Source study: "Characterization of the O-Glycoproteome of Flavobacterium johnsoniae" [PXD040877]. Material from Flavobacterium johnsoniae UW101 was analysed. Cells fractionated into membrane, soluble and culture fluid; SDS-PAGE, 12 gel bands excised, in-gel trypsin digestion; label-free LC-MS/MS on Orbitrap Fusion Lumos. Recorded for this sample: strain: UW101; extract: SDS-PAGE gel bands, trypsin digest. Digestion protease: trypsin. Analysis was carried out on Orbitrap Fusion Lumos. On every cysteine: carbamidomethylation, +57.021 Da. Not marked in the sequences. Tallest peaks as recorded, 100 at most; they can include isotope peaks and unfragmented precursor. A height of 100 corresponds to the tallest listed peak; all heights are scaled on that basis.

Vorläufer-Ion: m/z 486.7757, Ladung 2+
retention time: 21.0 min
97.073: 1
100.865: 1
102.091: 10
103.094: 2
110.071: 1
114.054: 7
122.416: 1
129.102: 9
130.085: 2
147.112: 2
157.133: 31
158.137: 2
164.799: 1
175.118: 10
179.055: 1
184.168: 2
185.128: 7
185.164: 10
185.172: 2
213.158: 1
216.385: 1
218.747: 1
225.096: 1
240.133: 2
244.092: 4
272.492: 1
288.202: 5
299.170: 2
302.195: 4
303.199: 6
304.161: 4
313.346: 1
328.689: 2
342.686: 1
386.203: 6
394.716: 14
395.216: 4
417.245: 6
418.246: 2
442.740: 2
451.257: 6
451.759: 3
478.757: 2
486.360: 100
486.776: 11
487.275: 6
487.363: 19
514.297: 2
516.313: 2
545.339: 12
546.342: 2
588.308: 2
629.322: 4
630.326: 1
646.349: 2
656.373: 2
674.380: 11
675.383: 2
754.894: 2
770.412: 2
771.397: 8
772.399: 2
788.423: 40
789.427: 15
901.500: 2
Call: AINEKIER, probability 99%
Mods: none | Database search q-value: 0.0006 | Organism: Flavobacterium johnsoniae | Order not fixed by the main ion series: none
Peak assignments:
* 175.118 = y1
* 304.161 = y2
* 417.245 = y3
* 545.339 = y4
* 674.380 = y5
* 788.423 = y6
* 394.716 = y6^2+
* 901.500 = y7
* 451.257 = y7^2+
* 185.128 = b2
* 299.170 = b3
* 656.373 = y5-H2O
* 328.689 = y5-H2O^2+
* 770.412 = y6-H2O
* 771.397 = y6-NH3
* 386.203 = y6-NH3^2+
* 442.740 = y7-NH3^2+
* 157.133 = a2
* 486.776 = precursor^2+
* 244.092 = internal NE
* 158.137 = a2 13C
* 395.216 = y6^2+ 13C
* 418.246 = y3 13C
* 451.759 = y7^2+ 13C
* 487.275 = precursor^2+ 13C
* 546.342 = y4 13C
* 675.383 = y5 13C
* 772.399 = y6-NH3 13C
* 789.427 = y6 13C